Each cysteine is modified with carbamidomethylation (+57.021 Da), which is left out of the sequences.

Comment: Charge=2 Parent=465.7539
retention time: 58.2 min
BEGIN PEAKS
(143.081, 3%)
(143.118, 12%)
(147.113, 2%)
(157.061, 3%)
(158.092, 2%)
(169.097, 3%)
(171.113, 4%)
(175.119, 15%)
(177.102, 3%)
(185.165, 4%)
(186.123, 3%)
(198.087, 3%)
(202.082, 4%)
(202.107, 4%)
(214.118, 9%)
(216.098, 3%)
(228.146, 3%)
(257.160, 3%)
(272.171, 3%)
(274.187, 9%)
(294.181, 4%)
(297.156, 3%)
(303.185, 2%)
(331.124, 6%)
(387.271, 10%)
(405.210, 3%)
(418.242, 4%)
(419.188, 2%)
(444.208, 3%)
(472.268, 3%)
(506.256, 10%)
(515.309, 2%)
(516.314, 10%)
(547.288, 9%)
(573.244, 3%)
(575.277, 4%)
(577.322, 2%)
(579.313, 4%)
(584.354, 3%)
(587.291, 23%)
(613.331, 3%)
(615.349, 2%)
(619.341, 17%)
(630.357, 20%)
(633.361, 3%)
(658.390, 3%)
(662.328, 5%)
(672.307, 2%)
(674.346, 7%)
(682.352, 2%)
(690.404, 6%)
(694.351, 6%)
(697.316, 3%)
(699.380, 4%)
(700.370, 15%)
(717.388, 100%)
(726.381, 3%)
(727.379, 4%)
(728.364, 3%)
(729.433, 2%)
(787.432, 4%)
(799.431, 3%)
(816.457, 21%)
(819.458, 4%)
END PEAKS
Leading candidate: [Carbamyl]-AVSNEIVR (near certain)
Modifications: carbamylation on the N-terminus
Monoisotopic mass: 929.4930 Da
Protein match: Myeloperoxidase (MPO, P05164)
Position in protein: 229-236
Protein's organism: Homo sapiens
Order not fixed by the main ion series: none
Ion assignments: 175.119 y1, 274.187 y2, 387.271 y3, 516.314 y4, 630.357 y5, 717.388 y6, 816.457 y7, 214.118 b2, 158.092 y1-NH3, 257.160 y2-NH3, 613.331 y5-NH3, 699.380 y6-H2O, 799.431 y7-NH3, 186.123 a2, 202.082 int SN, 331.124 int SNE, 444.208 int SNEI

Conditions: Taxon: Homo sapiens. Experimental condition: strain: NB4; material: cells; medium: RPMI-1640; method: label-free nanoLC-MS/MS, Q Exactive, Top10 HCD. Enzyme used for proteolysis: trypsin. How were the ions fragmented? By HCD.